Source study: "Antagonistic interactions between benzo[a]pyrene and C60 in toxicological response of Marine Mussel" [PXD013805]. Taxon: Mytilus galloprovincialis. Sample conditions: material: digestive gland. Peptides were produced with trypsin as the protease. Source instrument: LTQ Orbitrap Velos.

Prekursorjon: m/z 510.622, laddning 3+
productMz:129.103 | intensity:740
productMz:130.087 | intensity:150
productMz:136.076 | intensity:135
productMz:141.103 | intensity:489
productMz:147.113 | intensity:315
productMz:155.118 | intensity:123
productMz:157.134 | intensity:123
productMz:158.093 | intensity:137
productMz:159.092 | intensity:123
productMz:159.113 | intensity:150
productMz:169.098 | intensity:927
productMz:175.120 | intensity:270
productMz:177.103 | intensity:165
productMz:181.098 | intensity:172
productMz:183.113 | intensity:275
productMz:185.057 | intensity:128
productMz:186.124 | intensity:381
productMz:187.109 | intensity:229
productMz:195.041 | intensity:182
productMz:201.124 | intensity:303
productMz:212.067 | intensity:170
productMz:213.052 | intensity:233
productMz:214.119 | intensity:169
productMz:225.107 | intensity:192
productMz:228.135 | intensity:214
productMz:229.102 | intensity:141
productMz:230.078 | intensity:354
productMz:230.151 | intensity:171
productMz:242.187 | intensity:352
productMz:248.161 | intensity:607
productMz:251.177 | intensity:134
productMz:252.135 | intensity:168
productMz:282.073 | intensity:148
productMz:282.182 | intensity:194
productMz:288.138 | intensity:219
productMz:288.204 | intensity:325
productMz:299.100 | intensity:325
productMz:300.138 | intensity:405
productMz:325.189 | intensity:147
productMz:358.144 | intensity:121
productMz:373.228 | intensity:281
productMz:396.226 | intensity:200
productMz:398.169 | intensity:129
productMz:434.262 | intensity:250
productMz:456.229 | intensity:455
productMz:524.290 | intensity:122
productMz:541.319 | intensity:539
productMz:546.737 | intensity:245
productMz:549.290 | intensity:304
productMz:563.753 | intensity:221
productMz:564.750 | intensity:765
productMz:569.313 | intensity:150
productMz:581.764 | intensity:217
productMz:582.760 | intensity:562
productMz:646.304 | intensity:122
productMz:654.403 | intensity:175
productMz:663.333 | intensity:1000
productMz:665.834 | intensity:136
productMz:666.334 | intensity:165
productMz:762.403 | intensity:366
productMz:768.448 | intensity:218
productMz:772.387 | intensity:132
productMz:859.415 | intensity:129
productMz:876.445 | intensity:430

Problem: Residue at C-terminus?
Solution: K (lysine).

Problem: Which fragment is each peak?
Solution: 147.113 is y1, 248.161 is y2, 434.262 is y4, 549.290 is y5, 663.333 is y6, 762.403 is y7, 876.445 is y8, 242.187 is b2, 373.228 is b3, 541.319 is b5, 654.403 is b6, 768.448 is b7, 129.103 is y1-H2O, 130.087 is y1-NH3, 230.151 is y2-H2O, 646.304 is y6-NH3, 859.415 is y8-NH3, 524.290 is b5-NH3, 282.182 is internal PAI, 300.138 is internal MPA, 396.226 is internal PAIN

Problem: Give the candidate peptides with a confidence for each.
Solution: LKMPAINVNDSVTK, probability 99%

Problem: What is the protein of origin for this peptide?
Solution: Adenosylhomocysteinase (MGAL_10B091492, A0A8B6DSL8), residues 174 to 187.

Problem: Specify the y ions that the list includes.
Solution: y1, y2, y4, y5, y6, y7 and y8.

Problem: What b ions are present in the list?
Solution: b2, b3, b5, b6 and b7.

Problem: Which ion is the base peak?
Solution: That peak, m/z 663.333, is y6: the last 6 residues (NDSVTK), charge 1+.